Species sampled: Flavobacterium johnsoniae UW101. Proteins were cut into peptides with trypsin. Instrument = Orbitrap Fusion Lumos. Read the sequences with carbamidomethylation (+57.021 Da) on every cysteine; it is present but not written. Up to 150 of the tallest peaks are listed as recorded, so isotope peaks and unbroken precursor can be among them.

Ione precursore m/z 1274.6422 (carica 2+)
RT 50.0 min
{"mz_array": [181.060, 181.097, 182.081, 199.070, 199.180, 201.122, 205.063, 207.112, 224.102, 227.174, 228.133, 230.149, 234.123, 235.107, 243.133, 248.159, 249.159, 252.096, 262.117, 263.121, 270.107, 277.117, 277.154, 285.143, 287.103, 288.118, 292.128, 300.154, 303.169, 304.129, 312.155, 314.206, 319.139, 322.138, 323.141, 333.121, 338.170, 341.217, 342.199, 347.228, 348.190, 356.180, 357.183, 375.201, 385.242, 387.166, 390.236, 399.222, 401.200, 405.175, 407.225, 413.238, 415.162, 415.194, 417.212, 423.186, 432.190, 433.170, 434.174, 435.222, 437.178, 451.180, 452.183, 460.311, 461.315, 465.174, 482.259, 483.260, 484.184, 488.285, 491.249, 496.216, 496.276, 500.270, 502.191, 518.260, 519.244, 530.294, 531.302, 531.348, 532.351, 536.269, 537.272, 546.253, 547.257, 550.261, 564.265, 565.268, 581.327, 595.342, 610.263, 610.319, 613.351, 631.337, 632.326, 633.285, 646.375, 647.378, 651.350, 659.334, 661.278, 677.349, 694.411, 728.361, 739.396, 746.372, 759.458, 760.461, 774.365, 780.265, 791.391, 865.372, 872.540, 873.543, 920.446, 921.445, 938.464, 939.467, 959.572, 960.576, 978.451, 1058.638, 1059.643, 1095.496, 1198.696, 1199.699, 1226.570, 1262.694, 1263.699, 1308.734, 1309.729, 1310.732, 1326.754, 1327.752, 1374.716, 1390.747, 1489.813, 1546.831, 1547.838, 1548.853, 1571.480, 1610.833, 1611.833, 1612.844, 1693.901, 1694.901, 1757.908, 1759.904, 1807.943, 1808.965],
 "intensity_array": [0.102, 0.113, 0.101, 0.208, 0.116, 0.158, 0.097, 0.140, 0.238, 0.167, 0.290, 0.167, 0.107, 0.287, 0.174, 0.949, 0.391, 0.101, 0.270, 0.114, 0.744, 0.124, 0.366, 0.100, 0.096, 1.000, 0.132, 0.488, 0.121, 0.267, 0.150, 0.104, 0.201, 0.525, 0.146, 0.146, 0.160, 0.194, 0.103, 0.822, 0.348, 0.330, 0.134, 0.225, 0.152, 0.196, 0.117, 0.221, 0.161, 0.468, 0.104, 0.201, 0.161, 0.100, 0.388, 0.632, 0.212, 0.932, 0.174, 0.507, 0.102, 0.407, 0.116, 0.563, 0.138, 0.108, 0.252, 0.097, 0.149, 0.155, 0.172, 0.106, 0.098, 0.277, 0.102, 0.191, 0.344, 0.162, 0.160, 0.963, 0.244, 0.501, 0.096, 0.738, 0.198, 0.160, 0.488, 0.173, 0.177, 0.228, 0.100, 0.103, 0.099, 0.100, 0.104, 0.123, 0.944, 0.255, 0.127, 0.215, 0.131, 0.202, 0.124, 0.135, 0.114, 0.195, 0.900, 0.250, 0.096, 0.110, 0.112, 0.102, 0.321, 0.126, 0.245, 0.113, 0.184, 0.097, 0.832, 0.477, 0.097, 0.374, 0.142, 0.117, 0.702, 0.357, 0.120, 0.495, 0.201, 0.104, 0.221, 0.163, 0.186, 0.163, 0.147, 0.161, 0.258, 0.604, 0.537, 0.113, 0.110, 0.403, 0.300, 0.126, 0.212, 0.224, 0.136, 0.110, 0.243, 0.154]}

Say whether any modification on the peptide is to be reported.
Yes. Present: oxidation on M13.

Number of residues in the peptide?
Its length is 23 residues.

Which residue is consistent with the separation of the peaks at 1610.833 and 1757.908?
The match is phenylalanine (F): gap 147.075, residue mass 147.068.

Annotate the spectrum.
y2 +TK (248.159) | y3 +V (347.228) | y4 +L (460.311) | y5 +A (531.348) | y6 +D (646.375) | y7 +I (759.458) | y8 +I (872.540) | y9 +S (959.572) | y10 +V (1058.638) | y12 +GM[+15.9949] (1262.694) | y13 +Q (1390.747) | y15 +GY (1610.833) | y16 +F (1757.908) | b3 +ESA (288.118) | b4 +Y (451.180) | b5 +L (564.265) | b6 +L (677.349) | b7 +N (791.391) | b8 +F (938.464) | y2-H2O (230.149) | y12-CH4SO (1198.696) | y13-CH4SO (1326.754) | y14-CH4SO (1489.813) | y15-CH4SO (1546.831) | y16-CH4SO (1693.901) | y17-CH4SO (1807.943) | b2-H2O (199.070) | b3-H2O (270.107) | b4-H2O (433.170) | b5-H2O (546.253) | b6-H2O (659.334) | b7-NH3 (774.365) | b8-H2O (920.446) | b9-NH3 (978.451) | a4 (423.186) | a5 (536.269) | internal LL-CO (199.180) | internal SI (201.122) | internal GM[+15.9949] (205.063) | internal AY-CO (207.112) | internal LL (227.174) | internal LN (228.133) | internal NF-CO (234.123) | internal AY (235.107) | internal YL-CO (249.159) | internal NF (262.117) | internal YL (277.154) | internal YQ (292.128) | internal IDA (300.154) | internal GM[+15.9949]V (304.129) | internal SII (314.206) | internal NFG (319.139) | internal SAY (322.138) | internal QGM[+15.9949] (333.121) | internal LLN (341.217) | internal IID (342.199) | internal AYL (348.190) | internal LNF (375.201) | internal ALVT (385.242) | internal YLL (390.236) | internal DALV (399.222) | internal IIDA (413.238) | internal QGM[+15.9949]V (432.190) | internal SAYL (435.222) | internal LLNF (488.285) | internal FGYQ (496.216) | internal NF isotope (263.121) | internal SAY isotope (323.141) | b4-H2O isotope (434.174) | b4 isotope (452.183) | y4 isotope (461.315) | y5 isotope (532.351) | a5 isotope (537.272) | b5-H2O isotope (547.257) | b5 isotope (565.268) | y6 isotope (647.378) | y7 isotope (760.461) | y8 isotope (873.543) | b8-H2O isotope (921.445) | b8 isotope (939.467) | y9 isotope (960.576) | y10 isotope (1059.643) | y12-CH4SO isotope (1199.699) | y12 isotope (1263.699) | y13-CH4SO isotope (1327.752) | y15-CH4SO isotope (1547.838) | y15-CH4SO 2nd isotope (1548.853) | y15 isotope (1611.833) | y15 2nd isotope (1612.844) | y16-CH4SO isotope (1694.901)

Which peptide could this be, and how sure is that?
{"ESAYLLNFGYQGM[+15.9949]VSIIDALVTK": 0.99}

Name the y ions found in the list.
y2, y3, y4, y5, y6, y7, y8, y9, y10, y12, y13, y15 and y16.

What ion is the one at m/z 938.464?
Ion: b8. m/z: 938.464. Corresponds to the first 8 residues (ESAYLLNF), charge 1+.